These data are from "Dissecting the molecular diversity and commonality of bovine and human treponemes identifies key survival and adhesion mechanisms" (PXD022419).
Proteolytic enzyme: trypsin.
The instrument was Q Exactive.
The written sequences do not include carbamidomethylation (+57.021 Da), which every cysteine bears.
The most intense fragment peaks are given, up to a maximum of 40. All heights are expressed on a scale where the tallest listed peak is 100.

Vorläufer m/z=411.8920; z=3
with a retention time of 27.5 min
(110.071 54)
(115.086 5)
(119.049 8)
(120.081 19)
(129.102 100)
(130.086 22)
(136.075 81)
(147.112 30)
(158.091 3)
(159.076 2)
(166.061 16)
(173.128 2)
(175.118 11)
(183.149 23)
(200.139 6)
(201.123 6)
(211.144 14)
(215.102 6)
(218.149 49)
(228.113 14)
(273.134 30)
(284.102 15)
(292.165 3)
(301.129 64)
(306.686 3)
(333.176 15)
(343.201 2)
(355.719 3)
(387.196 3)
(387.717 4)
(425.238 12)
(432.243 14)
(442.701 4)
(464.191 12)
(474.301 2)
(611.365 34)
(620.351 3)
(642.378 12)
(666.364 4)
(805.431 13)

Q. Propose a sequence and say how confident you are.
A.
1) YHYKPIVDAK: 99%

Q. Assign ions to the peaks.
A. Imm-H at 110.071; y1-H2O at 129.102; y1-NH3 at 130.086; Imm-Y at 136.075; y1 at 147.112; internal-PI-CO at 183.149; y2-H2O at 200.139; y2-NH3 at 201.123; internal-PI at 211.144; internal-VD at 215.102; y2 at 218.149; a2 at 273.134; internal-YK at 292.165; b2 at 301.129; y3 at 333.176; internal-PIVD at 425.238; y4 at 432.243; b3 at 464.191; y6 at 642.378

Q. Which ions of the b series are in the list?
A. b2 and b3.

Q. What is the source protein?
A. Capsule assembly protein Wzi (HMPREF9195_00921, A0AA87NUU3, Treponema medium), residues 484 to 493.

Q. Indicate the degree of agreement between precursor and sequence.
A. Taking 411.8924 as the calculated m/z, the error equals -1.0 ppm.

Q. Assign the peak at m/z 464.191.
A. You are looking at b3 at m/z 464.191, which corresponds to the first 3 residues (YHY), charge 1+.